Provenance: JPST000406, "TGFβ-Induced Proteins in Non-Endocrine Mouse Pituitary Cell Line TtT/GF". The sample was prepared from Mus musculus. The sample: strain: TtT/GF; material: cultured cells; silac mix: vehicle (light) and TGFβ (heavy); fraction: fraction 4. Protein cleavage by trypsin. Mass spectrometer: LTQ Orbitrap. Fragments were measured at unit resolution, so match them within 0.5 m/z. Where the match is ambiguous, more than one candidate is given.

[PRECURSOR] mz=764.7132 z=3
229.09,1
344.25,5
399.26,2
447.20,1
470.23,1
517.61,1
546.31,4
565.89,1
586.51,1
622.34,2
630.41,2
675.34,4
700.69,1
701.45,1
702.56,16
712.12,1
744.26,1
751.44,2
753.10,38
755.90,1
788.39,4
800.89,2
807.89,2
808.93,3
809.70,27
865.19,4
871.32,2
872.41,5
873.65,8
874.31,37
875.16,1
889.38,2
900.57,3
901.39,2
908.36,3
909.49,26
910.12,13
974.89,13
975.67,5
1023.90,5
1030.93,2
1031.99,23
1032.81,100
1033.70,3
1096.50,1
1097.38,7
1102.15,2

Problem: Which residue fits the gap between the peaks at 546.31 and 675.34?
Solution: The spacing of 129.03 matches glutamate (E), whose residue mass is 129.04.

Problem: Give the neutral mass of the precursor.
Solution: First m/z − 1.00728, then × 3: 2291.118 Da.

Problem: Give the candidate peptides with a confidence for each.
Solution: VEDMAELTC(+57.02)LNEASVLHNLK(+6.02)
Chance of being right: 0.99
Runners-up: none close

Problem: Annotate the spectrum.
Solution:
b3: 344.25
b5: 546.31
b6: 675.34
y12^2+: 702.56
y13^2+: 753.10
b7: 788.39
y14^2+: 809.70
y15-H2O^2+: 865.19
y15^2+: 874.31
y16-H2O^2+: 900.57
y16^2+: 909.49
y17^2+: 974.89
y18^2+: 1032.81
y19^2+: 1097.38

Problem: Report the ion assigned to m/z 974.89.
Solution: The annotation at m/z 974.89 is y17^2+, which stands for the last 17 residues (MAELTCLNEASVLHNLK), charge 2+.

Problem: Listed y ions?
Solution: y12, y13, y14, y15, y16, y17, y18 and y19.